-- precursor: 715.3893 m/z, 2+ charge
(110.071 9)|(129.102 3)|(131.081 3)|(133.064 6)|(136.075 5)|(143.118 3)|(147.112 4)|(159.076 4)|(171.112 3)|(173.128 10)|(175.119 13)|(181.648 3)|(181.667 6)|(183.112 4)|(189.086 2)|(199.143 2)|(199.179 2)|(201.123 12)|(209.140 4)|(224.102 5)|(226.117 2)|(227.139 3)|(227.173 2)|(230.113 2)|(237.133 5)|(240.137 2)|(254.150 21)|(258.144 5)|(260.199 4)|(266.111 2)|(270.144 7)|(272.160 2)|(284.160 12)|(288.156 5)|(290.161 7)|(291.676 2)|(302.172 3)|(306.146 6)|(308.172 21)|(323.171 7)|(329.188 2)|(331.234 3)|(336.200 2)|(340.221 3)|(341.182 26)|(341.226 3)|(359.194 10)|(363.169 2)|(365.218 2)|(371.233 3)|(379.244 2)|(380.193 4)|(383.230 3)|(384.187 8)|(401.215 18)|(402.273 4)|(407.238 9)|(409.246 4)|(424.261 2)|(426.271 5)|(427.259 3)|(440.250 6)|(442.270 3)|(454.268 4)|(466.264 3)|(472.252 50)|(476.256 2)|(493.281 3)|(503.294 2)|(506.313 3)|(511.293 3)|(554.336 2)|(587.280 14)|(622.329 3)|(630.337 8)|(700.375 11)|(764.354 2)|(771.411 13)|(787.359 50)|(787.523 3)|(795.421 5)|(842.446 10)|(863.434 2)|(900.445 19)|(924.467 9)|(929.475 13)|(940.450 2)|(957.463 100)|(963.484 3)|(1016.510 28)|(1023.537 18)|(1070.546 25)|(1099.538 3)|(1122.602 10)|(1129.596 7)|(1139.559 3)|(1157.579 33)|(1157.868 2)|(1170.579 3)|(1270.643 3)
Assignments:
110.071 → Imm-H
129.102 → y1-H2O
136.075 → Imm-Y
143.118 → a2
147.112 → y1
171.112 → b2
260.199 → y2
290.161 → b3-H2O
308.172 → b3
331.234 → y3
379.244 → a4
402.273 → y4
407.238 → b4
506.313 → b5
630.337 → y11²⁺
795.421 → y7
924.467 → y8
1023.537 → y9
1099.538 → b10
1122.602 → y10
1170.579 → b11
Putative IDs: {"GIHVVEYTEAALK": "99%"}
Mods: none; Calculated monoisotopic mass: 1428.7613 Da; Explained intensity: 17%; Backbone bonds with an ion: 9 of 12; Protein match: Histidinol dehydrogenase (hisD, P9WNW9); Residues: 404-416; Protein's organism: Mycobacterium tuberculosis; Residues whose order the peaks leave open: G1-I2, Y7-E9
Likely also present: ASISLGLAEDAPER (2+, m/z 714.87): b2 159.076, y1 175.119, b3 272.160, b4 359.194, y3 401.215, y4 472.252, y5 587.280, y7 787.359, y8 900.445, y9 957.463, y10 1070.546, y11 1157.579

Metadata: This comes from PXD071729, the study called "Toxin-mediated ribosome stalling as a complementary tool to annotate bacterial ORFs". The sample comes from Mycobacterium tuberculosis H37Rv. The proteins had been digested by trypsin. The data come from Orbitrap Eclipse.